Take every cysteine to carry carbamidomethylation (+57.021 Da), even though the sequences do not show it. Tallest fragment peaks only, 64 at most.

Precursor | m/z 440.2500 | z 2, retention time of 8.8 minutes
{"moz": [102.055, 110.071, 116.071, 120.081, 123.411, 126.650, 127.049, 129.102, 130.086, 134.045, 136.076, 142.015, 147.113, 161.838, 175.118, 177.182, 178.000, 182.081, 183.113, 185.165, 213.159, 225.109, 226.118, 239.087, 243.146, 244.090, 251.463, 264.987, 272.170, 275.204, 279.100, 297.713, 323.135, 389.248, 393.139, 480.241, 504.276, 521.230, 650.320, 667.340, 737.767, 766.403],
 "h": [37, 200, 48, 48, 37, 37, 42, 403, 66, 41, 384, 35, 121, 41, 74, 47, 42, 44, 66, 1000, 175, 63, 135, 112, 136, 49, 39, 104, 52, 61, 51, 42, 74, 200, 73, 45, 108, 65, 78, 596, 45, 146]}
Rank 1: IVYDNKK - 99%
Elemental formula: C40H66N10O12 | Calculated mass: 878.4862 Da | Precursor mass error: -0.8 ppm | Explained intensity: 67% | Bond coverage: 6 of 6 | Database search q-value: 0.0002 | Measured neutral mass: 878.485 Da
Explained peaks: {"147.113": "y1", "275.204": "y2", "389.248": "y3", "504.276": "y4", "667.340": "y5", "766.403": "y6", "213.159": "b2", "129.102": "y1-H2O", "130.086": "y1-NH3", "185.165": "a2", "243.146": "internal-NK", "393.139": "internal-YDN", "521.230": "internal-YDNK", "136.076": "immonium Y"}

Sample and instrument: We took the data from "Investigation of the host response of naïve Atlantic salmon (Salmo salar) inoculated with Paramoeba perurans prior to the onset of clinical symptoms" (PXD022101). Sample: Salmo salar. Recorded for this sample: material: blood serum. Protease used: trypsin. Run on Q Exactive, fragmented with HCD.